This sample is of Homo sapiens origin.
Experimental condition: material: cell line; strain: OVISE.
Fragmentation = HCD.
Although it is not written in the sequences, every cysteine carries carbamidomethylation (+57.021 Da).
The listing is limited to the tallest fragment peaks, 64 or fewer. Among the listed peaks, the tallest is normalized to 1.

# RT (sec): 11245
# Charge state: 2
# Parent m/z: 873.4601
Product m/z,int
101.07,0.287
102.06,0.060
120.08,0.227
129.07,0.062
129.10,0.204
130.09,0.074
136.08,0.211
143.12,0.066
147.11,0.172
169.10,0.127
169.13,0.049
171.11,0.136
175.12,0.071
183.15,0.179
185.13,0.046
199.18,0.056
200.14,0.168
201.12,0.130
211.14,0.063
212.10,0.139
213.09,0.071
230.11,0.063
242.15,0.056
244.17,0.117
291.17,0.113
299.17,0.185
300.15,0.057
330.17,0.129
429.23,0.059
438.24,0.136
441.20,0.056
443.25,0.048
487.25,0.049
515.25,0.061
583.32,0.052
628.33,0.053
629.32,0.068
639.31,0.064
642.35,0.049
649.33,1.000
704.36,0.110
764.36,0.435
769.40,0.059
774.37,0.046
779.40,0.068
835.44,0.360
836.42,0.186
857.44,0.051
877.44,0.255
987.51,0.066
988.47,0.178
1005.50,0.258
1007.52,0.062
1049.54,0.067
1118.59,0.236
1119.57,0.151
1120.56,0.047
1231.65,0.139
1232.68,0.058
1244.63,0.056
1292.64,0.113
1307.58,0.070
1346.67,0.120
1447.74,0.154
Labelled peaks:
ion	m/z
y1	147.11
y3	291.17
y4	438.24
y6	649.33
y7	764.36
y8	877.44
y9	1005.50
y10	1118.59
y13	1447.74
b2	171.11
b3	299.17
b5	515.25
b6	628.33
y1-H2O	129.10
y1-NH3	130.09
y9-NH3	988.47
y14-H2O++	779.40
a2	143.12
int. PN	212.10
int. DP	213.09
int. QT	230.11
int. LQ	242.15
int. TDL	330.17
int. TDLL	443.25
immonium Q	101.07
immonium F	120.08
Top hit: VAQTDLLQIDPNFGSK
Confidence in the match: 99%
Molecular formula: C77H124N20O26 | Calculated monoisotopic mass: 1744.8996 Da | Intensity explained: 57% | Bonds covered: 11 of 15 | Source protein: Amino acid transporter heavy chain SLC3A2 (SLC3A2, P08195) | Taxon: Homo sapiens | Measured neutral mass: 1744.906 Da | Order not shown by the fragments: V1-A2, T4-D5, P11-N12, G14-S15